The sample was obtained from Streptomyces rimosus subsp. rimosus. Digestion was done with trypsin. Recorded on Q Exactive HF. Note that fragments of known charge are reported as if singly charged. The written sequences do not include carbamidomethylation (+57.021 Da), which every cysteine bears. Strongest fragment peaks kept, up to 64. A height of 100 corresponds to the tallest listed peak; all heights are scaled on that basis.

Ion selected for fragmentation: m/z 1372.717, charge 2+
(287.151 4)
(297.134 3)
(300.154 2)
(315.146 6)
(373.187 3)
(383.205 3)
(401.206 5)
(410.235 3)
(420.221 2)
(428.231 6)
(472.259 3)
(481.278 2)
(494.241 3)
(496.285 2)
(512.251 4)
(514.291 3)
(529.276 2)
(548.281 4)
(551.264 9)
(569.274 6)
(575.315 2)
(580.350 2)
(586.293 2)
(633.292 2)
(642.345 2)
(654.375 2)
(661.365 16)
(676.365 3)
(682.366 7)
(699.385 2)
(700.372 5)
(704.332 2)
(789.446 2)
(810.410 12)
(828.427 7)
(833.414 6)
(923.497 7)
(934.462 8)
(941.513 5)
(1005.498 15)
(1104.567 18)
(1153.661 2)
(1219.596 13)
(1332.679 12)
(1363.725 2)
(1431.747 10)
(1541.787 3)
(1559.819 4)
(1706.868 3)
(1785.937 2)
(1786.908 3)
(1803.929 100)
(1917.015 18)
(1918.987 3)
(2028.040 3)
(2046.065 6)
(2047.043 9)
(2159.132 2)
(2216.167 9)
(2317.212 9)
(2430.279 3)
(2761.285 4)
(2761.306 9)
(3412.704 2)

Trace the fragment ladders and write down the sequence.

Precursor (2+) at m/z 1372.717: neutral mass 2743.419 Da.

y series read C-terminus first; origin at water plus a proton (19.018):
y ion 420.221: +401.203 = a stretch of undetermined residues
y ion 548.281: +128.060 = maybe Q, or A + G; order not shown
y ion 661.365: +113.084 = L/I
y ion 833.414: +172.049 = maybe D + G; order not shown
y ion 934.462: +101.048 = T
y ion 1005.498: +71.036 = A
y ion 1104.567: +99.069 = V
y ion 1219.596: +115.029 = D
y ion 1332.679: +113.083 = L/I
y ion 1431.747: +99.068 = V
y ion 1559.819: +128.072 = Q
y ion 1706.868: +147.049 = F
y ion 1803.929: +97.061 = P
y ion 1917.015: +113.086 = L/I
y ion 2046.065: +129.050 = E
y ion 2159.132: +113.067 = L/I
y ion 2216.167: +57.035 = G
y ion 2317.212: +101.045 = T
y ion 2430.279: +113.067 = L/I
Going from the last y ion to the whole peptide (MH+): 314.15 = maybe Q + W; order not shown

b series | from N-terminus | start H+ (1.007):
b2 315.146: +314.139 = maybe Q + W; order not shown
b3 428.231: +113.085 = L/I
b4 529.276: +101.045 = T
b6 699.385: +170.109 = maybe A + V, or G + L/I; order not shown
b7 828.427: +129.042 = E
b8 941.513: +113.086 = L/I

Putting the steps together: [314.139 Da]LTGLELPFQVLDVAT[172.049 Da]L[128.060 Da][401.203 Da]. This is not a full sequence. Leu and Ile weigh the same, so both are written L.

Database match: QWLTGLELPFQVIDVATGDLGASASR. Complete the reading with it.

314.139 Da is QW, whose residues add up to 314.138.
172.049 Da is GD, whose residues add up to 172.048.
128.060 Da is GA, whose residues add up to 128.059.
401.203 Da is SASR, whose residues add up to 401.202.
Its calculated mass is 2743.418 Da, and the precursor gives 2743.419.

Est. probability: 0.99
Identified fragments:
287.151,a2
297.134,b2-H2O
300.154,internal-GLE
315.146,b2
373.187,internal-PFQ
401.206,internal-TGLE
420.221,y4
428.231,b3
472.259,internal-PFQV
512.251,b4-NH3
529.276,b4
548.281,y6
569.274,b5-NH3
661.365,y7
699.385,b6
700.372,internal-PFQVID
810.410,b7-H2O
828.427,b7
833.414,y9
923.497,b8-H2O
934.462,y10
941.513,b8
1005.498,y11
1104.567,y12
1219.596,y13
1332.679,y14
1363.725,p-H2O^2+
1431.747,y15
1541.787,y16-H2O
1559.819,y16
1706.868,y17
1786.908,y18-NH3
1803.929,y18
1917.015,y19
2028.040,y20-H2O
2046.065,y20
2159.132,y21
2216.167,y22
2317.212,y23
2430.279,y24